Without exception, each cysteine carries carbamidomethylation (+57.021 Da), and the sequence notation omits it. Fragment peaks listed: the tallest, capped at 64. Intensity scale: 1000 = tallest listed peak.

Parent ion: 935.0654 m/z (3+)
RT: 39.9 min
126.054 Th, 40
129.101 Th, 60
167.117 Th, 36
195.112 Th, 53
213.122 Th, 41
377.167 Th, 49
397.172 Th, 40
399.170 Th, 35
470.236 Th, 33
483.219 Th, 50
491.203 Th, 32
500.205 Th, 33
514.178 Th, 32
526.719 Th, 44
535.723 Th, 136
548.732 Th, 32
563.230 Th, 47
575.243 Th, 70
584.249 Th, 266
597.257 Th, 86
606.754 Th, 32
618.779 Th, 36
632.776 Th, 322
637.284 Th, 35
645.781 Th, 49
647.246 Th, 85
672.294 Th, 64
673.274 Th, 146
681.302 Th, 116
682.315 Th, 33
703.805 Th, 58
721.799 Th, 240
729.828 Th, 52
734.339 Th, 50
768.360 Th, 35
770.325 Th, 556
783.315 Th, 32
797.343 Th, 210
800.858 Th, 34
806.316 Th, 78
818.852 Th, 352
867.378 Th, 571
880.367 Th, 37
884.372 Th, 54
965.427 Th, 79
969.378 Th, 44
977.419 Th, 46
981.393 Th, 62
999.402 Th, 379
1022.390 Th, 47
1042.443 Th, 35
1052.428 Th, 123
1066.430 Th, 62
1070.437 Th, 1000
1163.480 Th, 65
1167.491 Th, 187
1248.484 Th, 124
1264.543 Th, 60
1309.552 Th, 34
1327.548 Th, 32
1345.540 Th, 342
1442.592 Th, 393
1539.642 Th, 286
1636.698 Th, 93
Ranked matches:
1. SDPTRDPDDAPPPPPPETDAGDADKDD - secure, 99%
Elemental formula: C115H171N31O51; Mass error: +0.1 ppm; Explained intensity: 82%; Bonds covered: 13 of 26; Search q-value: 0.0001; Source protein: Outer envelope membrane protein (OM14, Q41041); Position in protein: 39-65; Taxon: Pisum sativum; Neutral mass: 2802.174 Da
What each peak is: [(167.117, "int PP-28"), (195.112, "int PP"), (377.167, "y3"), (470.236, "int DPTR"), (491.203, "b9-18^2"), (500.205, "b9^2"), (526.719, "b10-18^2"), (535.723, "b10^2"), (563.230, "y5"), (575.243, "b11-18^2"), (584.249, "b11^2"), (632.776, "b12^2"), (637.284, "int PPPETD"), (672.294, "b6"), (673.274, "y13^2"), (681.302, "b13^2"), (682.315, "int PTRDPD"), (721.799, "y14^2"), (729.828, "b14^2"), (770.325, "y15^2"), (806.316, "y8"), (818.852, "y16^2"), (867.378, "y17^2"), (884.372, "b8"), (981.393, "b9-18"), (999.402, "b9"), (1022.390, "y10"), (1042.443, "a10"), (1052.428, "b10-18"), (1070.437, "b10"), (1167.491, "b11"), (1248.484, "y12"), (1264.543, "b12"), (1345.540, "y13"), (1442.592, "y14"), (1539.642, "y15"), (1636.698, "y16")]

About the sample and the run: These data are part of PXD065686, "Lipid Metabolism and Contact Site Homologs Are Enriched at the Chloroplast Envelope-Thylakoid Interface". Sample source (organism): Lathyrus oleraceus. Recorded for this sample: material: chloroplast membrane fraction; extract: sucrose gradient membrane fraction, in-gel tryptic digest. Protease: trypsin. Instrument of acquisition: Orbitrap Eclipse.